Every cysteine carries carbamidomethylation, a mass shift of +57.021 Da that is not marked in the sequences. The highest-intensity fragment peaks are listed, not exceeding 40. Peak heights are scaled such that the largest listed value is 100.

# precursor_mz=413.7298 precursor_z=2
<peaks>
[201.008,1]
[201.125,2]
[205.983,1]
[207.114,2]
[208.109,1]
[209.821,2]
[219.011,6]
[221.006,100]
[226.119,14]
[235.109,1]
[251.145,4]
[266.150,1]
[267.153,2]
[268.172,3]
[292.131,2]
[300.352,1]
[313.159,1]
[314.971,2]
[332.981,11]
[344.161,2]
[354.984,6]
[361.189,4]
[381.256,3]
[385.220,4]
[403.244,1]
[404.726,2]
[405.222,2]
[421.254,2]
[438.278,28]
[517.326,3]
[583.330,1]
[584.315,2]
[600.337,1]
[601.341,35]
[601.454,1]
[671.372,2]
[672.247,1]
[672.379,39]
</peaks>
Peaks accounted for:
201.125: internal LS
207.114: internal AY-CO
208.109: b3-H2O+
226.119: b3+
235.109: internal AY
251.145: y2-NH3+
268.172: y2+
292.131: internal AYG
381.256: y3+
385.220: y7++
404.726: precursor-H2O++
405.222: precursor-NH3++
421.254: y4-NH3+
438.278: y4+
583.330: y5-H2O+
584.315: y5-NH3+
601.341: y5+
672.379: y6+
Leading candidate: GPAYGLSR(+6.02)
How sure: confident, 99%
Formula: C30[13C]6H57N11O11
Precursor error: +1.2 ppm
Matched intensity: 50%
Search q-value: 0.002
Taxon: Homo sapiens
Order not fixed by the main ion series: S7-R8

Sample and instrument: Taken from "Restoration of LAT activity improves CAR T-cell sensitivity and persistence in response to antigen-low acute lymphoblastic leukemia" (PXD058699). The sample was taken from Homo sapiens. Protein cleavage by trypsin. Recorded with HCD fragmentation (instrument: Q Exactive HF-X).